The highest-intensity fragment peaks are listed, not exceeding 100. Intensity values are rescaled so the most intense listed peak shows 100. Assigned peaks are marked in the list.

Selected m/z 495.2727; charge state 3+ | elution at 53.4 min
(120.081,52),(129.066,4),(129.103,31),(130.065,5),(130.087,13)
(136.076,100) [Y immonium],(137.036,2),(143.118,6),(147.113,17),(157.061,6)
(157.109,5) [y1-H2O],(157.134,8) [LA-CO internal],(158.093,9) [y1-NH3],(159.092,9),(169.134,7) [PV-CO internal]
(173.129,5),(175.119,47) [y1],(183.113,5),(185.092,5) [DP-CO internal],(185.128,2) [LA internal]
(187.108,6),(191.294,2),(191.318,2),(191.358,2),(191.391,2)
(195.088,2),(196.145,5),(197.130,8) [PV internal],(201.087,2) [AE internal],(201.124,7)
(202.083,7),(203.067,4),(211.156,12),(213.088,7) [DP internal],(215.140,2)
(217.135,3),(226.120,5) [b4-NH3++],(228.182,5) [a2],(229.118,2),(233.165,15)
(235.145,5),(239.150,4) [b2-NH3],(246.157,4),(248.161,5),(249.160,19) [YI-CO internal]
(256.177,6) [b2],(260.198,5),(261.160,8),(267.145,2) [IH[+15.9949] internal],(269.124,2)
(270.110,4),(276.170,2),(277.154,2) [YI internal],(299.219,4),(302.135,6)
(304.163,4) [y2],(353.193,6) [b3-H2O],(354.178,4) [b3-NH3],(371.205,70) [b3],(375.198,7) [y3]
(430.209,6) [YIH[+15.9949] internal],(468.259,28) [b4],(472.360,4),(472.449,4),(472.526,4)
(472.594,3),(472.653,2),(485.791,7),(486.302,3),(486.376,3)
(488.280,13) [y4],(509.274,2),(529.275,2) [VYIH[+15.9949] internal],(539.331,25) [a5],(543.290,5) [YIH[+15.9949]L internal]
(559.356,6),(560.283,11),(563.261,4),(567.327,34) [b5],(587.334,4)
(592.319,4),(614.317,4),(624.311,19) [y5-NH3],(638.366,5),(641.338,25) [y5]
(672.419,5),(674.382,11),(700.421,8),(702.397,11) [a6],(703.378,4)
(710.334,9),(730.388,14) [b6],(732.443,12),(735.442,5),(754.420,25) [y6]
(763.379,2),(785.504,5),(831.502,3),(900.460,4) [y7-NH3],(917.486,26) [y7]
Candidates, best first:
1) RVDPVYIH[+15.9949]LAER: fairly high
Modified residues: oxidation on H8; Chemical formula: C66H106N20O19; Precursor error: +1.3 ppm; Intensity explained: 58%; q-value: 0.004; From protein: Acetyl-CoA carboxylase 1 (ACACA, Q13085); Protein positions: 2139-2150; Species: Homo sapiens; Order not shown by the fragments: R1-V2

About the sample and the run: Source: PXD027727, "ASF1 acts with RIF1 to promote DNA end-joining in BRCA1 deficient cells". Biological source: Homo sapiens. Sample conditions: strain: HEK293T; material: cells; genotype: SFB tag knock-in at endogenous RIF1 N-terminus; treatment: bait: SFB-RIF1; extract: soluble fraction, tandem affinity purification. Protease: trypsin. Setup: Q Exactive HF, HCD.